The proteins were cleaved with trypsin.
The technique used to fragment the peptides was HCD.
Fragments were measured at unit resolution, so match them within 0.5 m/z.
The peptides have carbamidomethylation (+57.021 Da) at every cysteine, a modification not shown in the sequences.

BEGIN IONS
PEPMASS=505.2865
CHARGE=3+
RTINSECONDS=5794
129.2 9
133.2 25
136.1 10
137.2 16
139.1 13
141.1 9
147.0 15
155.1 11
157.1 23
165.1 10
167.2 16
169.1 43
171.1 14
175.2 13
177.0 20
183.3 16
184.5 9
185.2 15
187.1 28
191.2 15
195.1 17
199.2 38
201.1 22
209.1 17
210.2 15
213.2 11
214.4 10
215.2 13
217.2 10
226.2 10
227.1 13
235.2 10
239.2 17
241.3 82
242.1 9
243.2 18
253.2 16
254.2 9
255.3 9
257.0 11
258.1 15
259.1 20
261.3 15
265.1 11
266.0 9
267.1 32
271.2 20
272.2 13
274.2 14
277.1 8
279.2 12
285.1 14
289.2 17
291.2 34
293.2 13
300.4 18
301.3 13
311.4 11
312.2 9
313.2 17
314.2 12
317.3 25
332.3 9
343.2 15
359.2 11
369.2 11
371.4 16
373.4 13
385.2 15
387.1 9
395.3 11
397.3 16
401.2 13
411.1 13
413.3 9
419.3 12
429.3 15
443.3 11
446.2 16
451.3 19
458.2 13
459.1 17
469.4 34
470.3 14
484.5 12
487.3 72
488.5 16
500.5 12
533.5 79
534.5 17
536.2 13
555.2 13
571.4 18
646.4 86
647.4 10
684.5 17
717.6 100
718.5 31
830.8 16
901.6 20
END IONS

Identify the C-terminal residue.
The residue is lysine (K).

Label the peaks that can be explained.
317.3 y3
446.2 y4
533.5 y5
646.4 y6
717.6 y7
359.2 y7 2+
901.6 y9
451.3 y9 2+
227.1 b2
413.3 b4
129.2 y1-H2O
429.3 y4-NH3
395.3 b4-H2O
199.2 a2
684.5 b14 2+ or b7
534.5 y5 iso1
647.4 y6 iso1
718.5 y7 iso1

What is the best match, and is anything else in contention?
  LLGEAEALAISEGLK [99%]

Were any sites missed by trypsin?
It has none.

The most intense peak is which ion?
That's y7 at m/z 717.6, in other words the last 7 residues (AISEGLK), charge 1+.

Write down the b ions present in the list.
b2 and b4.

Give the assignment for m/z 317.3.
m/z 317.3 is due to y3, that is, the last 3 residues (GLK), charge 1+.